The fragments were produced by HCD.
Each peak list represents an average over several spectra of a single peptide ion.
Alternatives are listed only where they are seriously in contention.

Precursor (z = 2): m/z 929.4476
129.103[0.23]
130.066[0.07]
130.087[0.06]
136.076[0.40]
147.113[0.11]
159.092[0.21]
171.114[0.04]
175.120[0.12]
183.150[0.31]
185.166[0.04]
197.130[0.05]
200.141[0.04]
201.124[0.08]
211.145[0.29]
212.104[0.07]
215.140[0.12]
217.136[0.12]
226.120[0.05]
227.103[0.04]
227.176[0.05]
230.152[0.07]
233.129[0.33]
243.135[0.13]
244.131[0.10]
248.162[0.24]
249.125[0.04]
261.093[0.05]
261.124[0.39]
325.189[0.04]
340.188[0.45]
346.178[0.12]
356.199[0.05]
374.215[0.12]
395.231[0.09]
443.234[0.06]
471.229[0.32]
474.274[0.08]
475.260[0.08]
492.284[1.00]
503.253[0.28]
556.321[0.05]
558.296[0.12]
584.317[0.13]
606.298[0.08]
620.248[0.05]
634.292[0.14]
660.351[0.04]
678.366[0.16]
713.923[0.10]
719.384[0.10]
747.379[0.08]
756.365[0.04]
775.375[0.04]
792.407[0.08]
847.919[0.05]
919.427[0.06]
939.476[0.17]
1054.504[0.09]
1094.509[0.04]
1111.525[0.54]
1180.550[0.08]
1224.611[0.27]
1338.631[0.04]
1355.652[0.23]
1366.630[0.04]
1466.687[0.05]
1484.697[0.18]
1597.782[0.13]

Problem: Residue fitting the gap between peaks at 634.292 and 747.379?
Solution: Spacing 113.087 -> leucine or isoleucine (L/I), residue mass 113.084.

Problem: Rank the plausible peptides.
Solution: YPLEMIGDFNWPFTK
Probability correct: 0.99
Alternatives: none in contention

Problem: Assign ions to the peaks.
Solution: {"147.113": "y1", "248.162": "y2", "395.231": "y3", "492.284": "y4", "678.366": "y5", "792.407": "y6", "939.476": "y7", "1054.504": "y8", "1111.525": "y9", "1224.611": "y10", "1355.652": "y11", "1484.697": "y12", "1597.782": "y13", "847.919": "y14(2+)", "261.124": "b2", "503.253": "b4", "634.292": "b5", "747.379": "b6", "919.427": "b8", "1180.550": "b10", "1366.630": "b11", "129.103": "y1-H2O", "130.087": "y1-NH3", "230.152": "y2-H2O", "474.274": "y4-H2O", "475.260": "y4-NH3", "660.351": "y5-H2O", "775.375": "y6-NH3", "1094.509": "y9-NH3", "1338.631": "y11-NH3", "1466.687": "y12-H2O", "356.199": "b3-H2O", "233.129": "a2", "606.298": "a5", "719.384": "a6", "171.114": "int IG", "183.150": "int PL-CO", "211.145": "int PL", "215.140": "int LE-CO", "243.135": "int LE", "249.125": "int FT", "261.093": "int EM", "340.188": "int PLE", "346.178": "int PFT", "471.229": "int PLEM", "584.317": "int PLEMI", "136.076": "Imm-Y", "159.092": "Imm-W"}

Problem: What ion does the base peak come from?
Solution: Identity of m/z 492.284: y4 - the last 4 residues (PFTK), charge 1+.